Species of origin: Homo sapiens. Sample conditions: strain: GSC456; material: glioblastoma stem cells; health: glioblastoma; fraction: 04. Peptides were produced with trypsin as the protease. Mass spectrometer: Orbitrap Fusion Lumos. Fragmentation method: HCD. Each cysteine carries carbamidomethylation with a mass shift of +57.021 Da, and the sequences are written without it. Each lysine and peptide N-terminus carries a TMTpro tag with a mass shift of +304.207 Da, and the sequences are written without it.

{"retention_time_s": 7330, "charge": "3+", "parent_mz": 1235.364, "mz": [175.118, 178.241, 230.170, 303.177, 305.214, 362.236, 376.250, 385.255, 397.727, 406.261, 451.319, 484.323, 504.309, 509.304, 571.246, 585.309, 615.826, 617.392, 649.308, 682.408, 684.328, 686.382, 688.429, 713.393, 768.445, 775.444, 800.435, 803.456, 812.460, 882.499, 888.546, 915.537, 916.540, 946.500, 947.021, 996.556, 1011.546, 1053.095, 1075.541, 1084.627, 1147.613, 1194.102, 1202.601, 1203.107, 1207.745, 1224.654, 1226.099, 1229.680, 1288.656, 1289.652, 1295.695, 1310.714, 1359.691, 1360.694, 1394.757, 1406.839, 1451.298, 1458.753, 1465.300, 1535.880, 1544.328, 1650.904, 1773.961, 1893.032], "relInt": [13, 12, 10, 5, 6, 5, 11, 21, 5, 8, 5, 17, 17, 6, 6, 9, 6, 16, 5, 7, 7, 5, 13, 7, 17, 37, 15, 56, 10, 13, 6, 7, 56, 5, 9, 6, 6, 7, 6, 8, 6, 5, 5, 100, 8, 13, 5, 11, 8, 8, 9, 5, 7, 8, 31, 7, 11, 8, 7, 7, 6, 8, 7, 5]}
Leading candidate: AQIADLPAGSSGNILVELDEAQKPYLVQR (0.90)
Intensity explained: 51%
Protein: TATA-binding protein-associated factor 172 (BTAF1, O14981)
Protein positions: 996-1024
Fragment matches:
175.118: y1+
303.177: y2+
775.444: y6+
1207.745: y7+
1406.839: y9+
1535.880: y10+
768.445: y10++
1650.904: y11+
882.499: y12++
1893.032: y13+
947.021: y13++
996.556: y14++
1053.095: y15++
1310.714: y21++
1394.757: y23++
1451.298: y24++
1544.328: y26++
376.250: b1+
504.309: b2+
617.392: b3+
688.429: b4+
803.456: b5+
916.540: b6+
1084.627: b8+
1465.300: b23++
888.546: a6+
1229.680: precursor-NH3+++
305.214: whole tag